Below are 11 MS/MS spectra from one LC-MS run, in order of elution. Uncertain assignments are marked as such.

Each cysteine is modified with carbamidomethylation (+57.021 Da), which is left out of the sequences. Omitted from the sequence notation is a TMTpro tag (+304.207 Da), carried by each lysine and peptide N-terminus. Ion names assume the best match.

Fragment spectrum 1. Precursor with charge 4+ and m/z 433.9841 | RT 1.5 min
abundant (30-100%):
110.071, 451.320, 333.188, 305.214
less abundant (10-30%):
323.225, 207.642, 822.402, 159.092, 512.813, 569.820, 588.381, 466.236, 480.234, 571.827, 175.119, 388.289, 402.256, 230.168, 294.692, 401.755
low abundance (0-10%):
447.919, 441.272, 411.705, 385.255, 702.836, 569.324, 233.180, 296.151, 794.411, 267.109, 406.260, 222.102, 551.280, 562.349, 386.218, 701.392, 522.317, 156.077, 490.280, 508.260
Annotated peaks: imm H = 110.07, y1 = 451.32, cleaved tag = 305.21, b5 = 822.40, imm W = 159.09, y2 = 588.38, b6²⁺ = 480.23, y2²⁺ = 294.69, b5²⁺ = 411.71, a5 = 794.41, int. EH = 267.11
Potential peptides:
#1 HN(-nh3)GPEHWHK (40%)

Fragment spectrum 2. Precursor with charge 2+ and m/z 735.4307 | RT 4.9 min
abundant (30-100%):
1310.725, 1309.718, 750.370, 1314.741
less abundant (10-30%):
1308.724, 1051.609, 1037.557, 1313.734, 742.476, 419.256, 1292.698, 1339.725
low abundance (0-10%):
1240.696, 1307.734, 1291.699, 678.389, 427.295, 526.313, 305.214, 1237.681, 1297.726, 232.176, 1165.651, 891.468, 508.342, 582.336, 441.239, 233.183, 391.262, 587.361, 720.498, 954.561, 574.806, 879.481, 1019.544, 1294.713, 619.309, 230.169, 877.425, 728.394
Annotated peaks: b4 = 750.37, y7 = 1051.61, b1 = 419.26, y7²⁺ = 526.31, cleaved tag = 305.21, y2 = 508.34, a1 = 391.26, y4 = 720.50, y6 = 954.56, b7 = 1019.54
Potential peptides:
#1 NPPDIVGK with a sodium ion in place of a proton (+21.982 Da); the site is not settled (90%)

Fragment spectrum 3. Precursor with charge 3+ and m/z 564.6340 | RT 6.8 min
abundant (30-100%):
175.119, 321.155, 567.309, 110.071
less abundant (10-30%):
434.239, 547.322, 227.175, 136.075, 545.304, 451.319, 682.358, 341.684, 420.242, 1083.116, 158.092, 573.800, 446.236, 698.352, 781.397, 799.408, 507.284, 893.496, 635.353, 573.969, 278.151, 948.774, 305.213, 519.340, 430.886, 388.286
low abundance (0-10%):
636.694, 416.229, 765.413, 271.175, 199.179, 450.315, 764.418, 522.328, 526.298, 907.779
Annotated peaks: y1 = 175.12, b2 = 567.31, imm H = 110.07, y5 = 545.30, y6 = 682.36, y6²⁺ = 341.68, b1 = 420.24, y1-NH3 = 158.09, b7²⁺ = 573.80, y4 = 446.24, b3 = 698.35, cleaved tag = 305.21
Potential peptides:
#1 DFMTPLHVAAER at M+1 (99%)
Share of listed intensity explained: 41% | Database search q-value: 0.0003 | Order taken from the database: T4-L6, A9-E11

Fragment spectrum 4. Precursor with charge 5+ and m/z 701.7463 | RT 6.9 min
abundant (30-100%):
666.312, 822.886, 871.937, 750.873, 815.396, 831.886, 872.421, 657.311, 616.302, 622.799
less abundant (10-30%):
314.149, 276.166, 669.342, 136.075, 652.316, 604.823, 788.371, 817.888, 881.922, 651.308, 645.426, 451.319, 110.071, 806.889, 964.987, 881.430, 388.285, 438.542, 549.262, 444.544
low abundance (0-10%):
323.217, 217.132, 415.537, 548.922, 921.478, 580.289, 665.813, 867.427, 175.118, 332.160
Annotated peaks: b8²⁺ = 666.31, b11-H2O²⁺ = 822.89, y11²⁺ = 871.94, y9²⁺ = 750.87, y10²⁺ = 815.40, b11²⁺ = 831.89, b12-H2O²⁺ = 872.42, b8-H2O²⁺ = 657.31, y5 = 616.30, b7²⁺ = 622.80, int. SPF-H2O = 314.15, y2 = 276.17, y8²⁺ = 669.34, imm Y = 136.08, y7²⁺ = 604.82, b10²⁺ = 788.37, imm H = 110.07, y10-NH3²⁺ = 806.89, y13²⁺ = 964.99, b12²⁺ = 881.43, b8³⁺ = 444.54, b7³⁺ = 415.54, y12²⁺ = 921.48, y1 = 175.12, int. SPF = 332.16
Potential peptides:
#1 RDHCQWGSPFSVIEYECKPNETR at M+1 (99%)
Share of listed intensity explained: 82% | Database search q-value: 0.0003 | Order taken from the database: R1-G7, P9-F10, C17-K18, P19-E21

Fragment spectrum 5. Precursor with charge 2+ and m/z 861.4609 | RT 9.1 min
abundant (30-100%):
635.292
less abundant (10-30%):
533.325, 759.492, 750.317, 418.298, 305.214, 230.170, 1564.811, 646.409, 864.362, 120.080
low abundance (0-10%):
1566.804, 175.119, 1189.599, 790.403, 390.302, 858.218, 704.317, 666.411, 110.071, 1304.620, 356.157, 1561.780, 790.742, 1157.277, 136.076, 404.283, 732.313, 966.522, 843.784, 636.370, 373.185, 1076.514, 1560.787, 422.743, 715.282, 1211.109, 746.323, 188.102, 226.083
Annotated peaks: y6 = 635.29, b2 = 533.33, b4 = 759.49, y7 = 750.32, b1 = 418.30, cleaved tag = 305.21, b3 = 646.41, y8 = 864.36, y1 = 175.12, y11 = 1189.60, a1 = 390.30, y12 = 1304.62, y7-H2O = 732.31, y3-NH3 = 373.19, y10 = 1076.51
Potential peptides:
#1 IDILVNN(deam)GGMSQR (99%)
Share of listed intensity explained: 62% | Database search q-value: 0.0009 | Order taken from the database: G8-Q12

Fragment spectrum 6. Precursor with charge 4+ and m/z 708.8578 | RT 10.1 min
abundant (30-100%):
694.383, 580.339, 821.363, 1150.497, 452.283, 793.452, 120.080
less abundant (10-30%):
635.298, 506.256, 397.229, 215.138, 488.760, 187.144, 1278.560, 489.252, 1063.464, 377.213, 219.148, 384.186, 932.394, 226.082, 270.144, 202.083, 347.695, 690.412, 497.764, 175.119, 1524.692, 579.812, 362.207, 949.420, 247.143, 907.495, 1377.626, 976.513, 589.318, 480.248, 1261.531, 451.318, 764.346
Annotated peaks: b3 = 694.38, b2 = 580.34, y7 = 821.36, y10 = 1150.50, b1 = 452.28, b4 = 793.45, imm F = 120.08, y5 = 635.30, y4 = 506.26, int. TI = 215.14, int. TI-CO = 187.14, y11 = 1278.56, y9 = 1063.46, y3 = 377.21, int. FV-CO = 219.15, y8-NH3 = 932.39, int. NS = 202.08, y1 = 175.12, y13 = 1524.69, int. TIF = 362.21, y8 = 949.42, int. FV = 247.14, b5 = 907.50, y12 = 1377.63, b6-H2O = 976.51, y11-NH3 = 1261.53, y6 = 764.35
Potential peptides:
#1 FQNVNSVTIFVQSNQGEEETTR at M+1 (99%)
Share of listed intensity explained: 79% | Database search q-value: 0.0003 | Order taken from the database: S6-I9

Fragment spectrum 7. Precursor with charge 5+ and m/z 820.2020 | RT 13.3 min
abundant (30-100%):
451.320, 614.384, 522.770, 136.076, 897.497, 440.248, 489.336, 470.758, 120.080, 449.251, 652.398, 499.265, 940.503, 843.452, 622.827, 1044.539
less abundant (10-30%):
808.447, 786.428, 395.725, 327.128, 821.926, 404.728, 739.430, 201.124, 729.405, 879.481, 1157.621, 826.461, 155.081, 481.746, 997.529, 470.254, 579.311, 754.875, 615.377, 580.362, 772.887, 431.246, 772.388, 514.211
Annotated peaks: y1 = 451.32, y2 = 614.38, imm Y = 136.08, b6 = 897.50, b2 = 489.34, y6²⁺ = 470.76, imm F = 120.08, b3 = 652.40, y7²⁺ = 499.27, y6 = 940.50, y5 = 843.45, b7 = 1044.54, b5-H2O = 808.45, y4 = 786.43, int. PGGD = 327.13, b4 = 739.43, int. LS = 201.12, y3 = 729.41, b6-H2O = 879.48, b8 = 1157.62, b5 = 826.46, int. GP = 155.08, y7 = 997.53
Potential peptides:
#1 LAYSSAM(ox)LSSAESSLDFSQSSSLLN(deam)GGSGPGGDYK at M+1 (85%)
#2 LAYSSAM(ox)LSSAESSLDFSQ(deam)SSSLLNGGSGPGGDYK at M+1 (5%)
Share of listed intensity explained: 67% | Order taken from the database: L1-A2, S9-S28

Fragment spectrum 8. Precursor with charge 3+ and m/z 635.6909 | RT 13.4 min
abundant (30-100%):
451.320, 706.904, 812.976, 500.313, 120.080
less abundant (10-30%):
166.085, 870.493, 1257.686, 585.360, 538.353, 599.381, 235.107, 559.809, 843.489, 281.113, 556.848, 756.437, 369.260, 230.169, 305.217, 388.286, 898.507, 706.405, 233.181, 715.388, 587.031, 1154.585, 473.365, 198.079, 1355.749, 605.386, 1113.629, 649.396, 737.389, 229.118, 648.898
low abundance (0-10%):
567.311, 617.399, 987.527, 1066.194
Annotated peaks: b7²⁺ = 706.90, b9²⁺ = 812.98, b3²⁺ = 500.31, imm F = 120.08, y1 = 166.09, b10²⁺ = 870.49, b5²⁺ = 585.36, y2 = 281.11, b4²⁺ = 556.85, b8²⁺ = 756.44, b1²⁺ = 369.26, b6²⁺ = 649.40, int. DL = 229.12
Potential peptides:
#1 KFDLGQDVIDF (99%)
Share of listed intensity explained: 48% | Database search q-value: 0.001 | Order taken from the database: F2-D3

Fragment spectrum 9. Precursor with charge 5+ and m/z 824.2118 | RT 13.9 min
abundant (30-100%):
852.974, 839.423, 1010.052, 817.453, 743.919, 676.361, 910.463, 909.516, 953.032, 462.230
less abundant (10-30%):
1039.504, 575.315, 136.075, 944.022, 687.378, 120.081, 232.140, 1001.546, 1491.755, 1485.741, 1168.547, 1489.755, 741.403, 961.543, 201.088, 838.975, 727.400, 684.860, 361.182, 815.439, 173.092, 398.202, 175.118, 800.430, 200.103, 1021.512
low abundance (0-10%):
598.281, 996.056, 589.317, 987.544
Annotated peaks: b13²⁺ = 852.97, y7 = 839.42, b16²⁺ = 1010.05, b12²⁺ = 817.45, b11²⁺ = 743.92, y6 = 676.36, y8 = 910.46, b14²⁺ = 909.52, b15²⁺ = 953.03, y4 = 462.23, y9 = 1039.50, y5 = 575.32, imm Y = 136.08, b15-H2O²⁺ = 944.02, b10²⁺ = 687.38, imm F = 120.08, y2 = 232.14, b16-NH3²⁺ = 1001.55, y10 = 1168.55, int. AE = 201.09, y3 = 361.18, int. TA = 173.09, int. PTAQ = 398.20, y1 = 175.12, int. AQ = 200.10, int. PTAQAE = 598.28, b8²⁺ = 589.32
Potential peptides:
#1 AMASINERPVIFALSNPTAQAECTAEEAYTLTEGR at M+1 (99%)
Share of listed intensity explained: 84% | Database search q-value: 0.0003 | Order taken from the database: A1-R8, P9-V10, P17-A25

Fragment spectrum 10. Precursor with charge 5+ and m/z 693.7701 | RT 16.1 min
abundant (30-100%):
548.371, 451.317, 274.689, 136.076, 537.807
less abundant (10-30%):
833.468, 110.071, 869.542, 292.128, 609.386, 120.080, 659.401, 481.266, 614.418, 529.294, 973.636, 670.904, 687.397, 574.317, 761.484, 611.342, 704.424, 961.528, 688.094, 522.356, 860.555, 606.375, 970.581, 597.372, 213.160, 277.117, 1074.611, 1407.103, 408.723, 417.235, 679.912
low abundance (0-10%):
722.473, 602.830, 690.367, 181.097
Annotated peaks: y2 = 548.37, y1 = 451.32, y2²⁺ = 274.69, imm Y = 136.08, b6²⁺ = 537.81, b4 = 833.47, int. QY = 292.13, imm F = 120.08, y3-H2O = 659.40, b5²⁺ = 481.27, b6-NH3²⁺ = 529.29, b3-NH3 = 687.40, b2-NH3 = 574.32, b7²⁺ = 611.34, b3 = 704.42, b5 = 961.53, int. VL = 213.16, int. FE = 277.12, b6 = 1074.61, b4-NH3²⁺ = 408.72, b4²⁺ = 417.24, b7-NH3²⁺ = 602.83, precursor-NH3⁵⁺ = 690.37
Potential peptides:
#1 ER(cit)LEQLFEMADQYQYQVVLVEPK (40%)

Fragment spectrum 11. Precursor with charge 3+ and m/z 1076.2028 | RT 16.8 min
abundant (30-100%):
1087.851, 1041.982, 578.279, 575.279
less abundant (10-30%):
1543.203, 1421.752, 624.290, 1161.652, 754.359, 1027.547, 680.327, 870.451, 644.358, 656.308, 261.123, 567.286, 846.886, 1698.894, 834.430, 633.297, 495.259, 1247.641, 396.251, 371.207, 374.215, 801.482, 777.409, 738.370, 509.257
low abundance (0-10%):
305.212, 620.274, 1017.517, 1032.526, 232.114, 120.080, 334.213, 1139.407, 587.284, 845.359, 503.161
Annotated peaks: b9-H2O²⁺ = 680.33, b5 = 870.45, b3 = 644.36, b12²⁺ = 846.89, b4²⁺ = 371.21, y7 = 801.48, b6²⁺ = 509.26, cleaved tag = 305.21, b6 = 1017.52, imm F = 120.08
Potential peptides:
#1 HMAPEFCSLEEGLPYLDMVIAETLR at M+1 (90%)
Share of listed intensity explained: 18% | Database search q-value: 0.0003 | Order taken from the database: H1-A3, C7-G12, L13-M18, V19-R25

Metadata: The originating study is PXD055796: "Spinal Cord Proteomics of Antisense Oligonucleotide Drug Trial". Species: Homo sapiens. Post-mortem spinal cord tissue from C9orf72 ALS patients treated with the antisense oligonucleotide BIIB078, untreated C9orf72 ALS cases and controls was profiled by global proteomics to assess target engagement and proteome changes. Samples were TMT-multiplexed in two batches, each fractionated offline by high-pH reversed-phase chromatography. Sample details: run type: fraction series; material: spinal cord tissue; extract: high-pH reversed-phase peptide fraction; fraction: 87. The peptides result from digestion with trypsin. MS instrument: Orbitrap Astral | fragmentation: HCD.